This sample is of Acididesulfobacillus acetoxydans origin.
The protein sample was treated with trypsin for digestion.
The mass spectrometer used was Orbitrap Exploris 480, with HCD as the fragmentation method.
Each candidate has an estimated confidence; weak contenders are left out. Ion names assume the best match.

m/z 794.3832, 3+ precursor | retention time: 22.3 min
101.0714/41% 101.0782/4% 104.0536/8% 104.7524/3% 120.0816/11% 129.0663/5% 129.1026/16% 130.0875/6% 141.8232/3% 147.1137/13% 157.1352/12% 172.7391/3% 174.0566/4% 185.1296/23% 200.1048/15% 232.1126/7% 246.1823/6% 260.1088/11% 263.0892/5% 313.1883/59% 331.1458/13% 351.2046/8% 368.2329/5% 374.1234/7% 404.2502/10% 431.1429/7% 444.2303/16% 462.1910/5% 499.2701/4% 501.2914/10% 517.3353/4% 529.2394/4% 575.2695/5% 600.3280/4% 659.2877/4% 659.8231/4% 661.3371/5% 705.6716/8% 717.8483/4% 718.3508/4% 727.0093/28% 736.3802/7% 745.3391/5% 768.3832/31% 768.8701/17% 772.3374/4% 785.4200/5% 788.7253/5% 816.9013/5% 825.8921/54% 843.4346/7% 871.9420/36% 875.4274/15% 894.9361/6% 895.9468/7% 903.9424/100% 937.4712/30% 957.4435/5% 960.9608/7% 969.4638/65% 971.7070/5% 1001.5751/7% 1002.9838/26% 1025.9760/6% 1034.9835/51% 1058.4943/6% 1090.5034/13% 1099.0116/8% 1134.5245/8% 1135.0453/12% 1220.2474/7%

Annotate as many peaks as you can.
y1 +K	147.1137
y2 +V	246.1823
y4 +SA	404.2502
y5 +L	517.3353
y10	1001.5751
y10²⁺	501.2914
y14²⁺	717.8483
y15²⁺ +T	768.3832
y16²⁺ +D	825.8921
y17²⁺ +V	875.4274
y18²⁺ +G	903.9424
y19²⁺ +M	969.4638
y20²⁺ +M	1034.9835
y21²⁺ +Q	1099.0116
y22²⁺ +A	1134.5245
b2 +IA	185.1296
b3 +Q	313.1883
b4 +M	444.2303
b5 +M	575.2695
y1-H2O	129.1026
y1-NH3	130.0875
y15-CH4SO²⁺	736.3802
y16-H2O²⁺	816.9013
y17-CH4SO²⁺	843.4346
y18-CH4SO²⁺	871.9420
y18-H2O²⁺	894.9361
y19-NH3²⁺	960.9608
y20-CH4SO²⁺	1002.9838
y20-H2O²⁺	1025.9760
y21-NH3²⁺	1090.5034
a2	157.1352
int. GA	129.0663
int. AQ	200.1048
int. QM-CO	232.1126
int. QM	260.1088
int. MM	263.0892
int. AQM	331.1458
Q immonium	101.0714
M immonium	104.0536
y14²⁺+i	718.3508

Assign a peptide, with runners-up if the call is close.
IAQMMGVDTNGM[+15.9949]DERGAALSAVK
Conf.: very strong, 99%
Could also be: n/a